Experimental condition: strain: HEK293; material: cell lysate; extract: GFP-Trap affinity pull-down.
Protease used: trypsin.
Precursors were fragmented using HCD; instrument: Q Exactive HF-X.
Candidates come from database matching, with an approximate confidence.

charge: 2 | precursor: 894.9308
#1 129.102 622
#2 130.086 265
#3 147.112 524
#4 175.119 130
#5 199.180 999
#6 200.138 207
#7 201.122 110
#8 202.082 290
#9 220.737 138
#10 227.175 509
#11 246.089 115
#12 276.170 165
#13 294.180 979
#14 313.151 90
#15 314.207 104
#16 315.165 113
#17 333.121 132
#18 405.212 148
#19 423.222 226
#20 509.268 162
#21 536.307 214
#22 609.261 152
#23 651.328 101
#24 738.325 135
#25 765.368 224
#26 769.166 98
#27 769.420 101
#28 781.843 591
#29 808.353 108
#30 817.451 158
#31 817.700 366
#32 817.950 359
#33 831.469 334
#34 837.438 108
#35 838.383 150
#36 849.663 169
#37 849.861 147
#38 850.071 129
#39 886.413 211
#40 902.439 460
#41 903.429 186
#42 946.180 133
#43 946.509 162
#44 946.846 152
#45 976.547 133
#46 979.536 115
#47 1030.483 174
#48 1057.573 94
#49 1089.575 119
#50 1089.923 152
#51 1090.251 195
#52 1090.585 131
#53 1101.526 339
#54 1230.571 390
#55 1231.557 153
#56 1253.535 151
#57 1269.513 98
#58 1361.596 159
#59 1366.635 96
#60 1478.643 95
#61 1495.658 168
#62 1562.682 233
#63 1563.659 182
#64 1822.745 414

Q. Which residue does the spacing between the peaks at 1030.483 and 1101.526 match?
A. The observed gap, 71.043, agrees with the residue mass of alanine (A), 71.037.

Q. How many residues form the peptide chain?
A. Number of residues: 15.

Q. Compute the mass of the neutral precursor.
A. 1787.847 Da, obtained as 2 × (m/z − 1.00728).

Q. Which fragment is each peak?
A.
147.112,y1 +K
294.180,y2 +F
423.222,y3 +E
536.307,y4 +L
651.328,y5 +D
765.368,y6 +N
902.439,y7 +H
1030.483,y8 +Q
1101.526,y9 +A
1230.571,y10 +E
1361.596,y11 +M
738.325,y12²⁺ +N
1562.682,y13 +S
781.843,y13²⁺
838.383,y14²⁺ +L
227.175,b2 +LL
314.207,b3 +S
1253.535,b11
1366.635,b12 +L
1495.658,b13 +E
129.102,y1-H2O
130.086,y1-NH3
276.170,y2-H2O
405.212,y3-H2O
1478.643,b13-NH3
199.180,a2
886.413,precursor-NH3²⁺
201.122,int. LS
202.082,int. SN
246.089,int. NM
315.165,int. LSN
333.121,int. SNM

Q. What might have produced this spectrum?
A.
  LLSNMEAQHNDLEFK (prob. 99%)

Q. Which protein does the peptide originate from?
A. Golgin subfamily A member 4 (GOLGA4, Q13439), residues 1917 to 1931.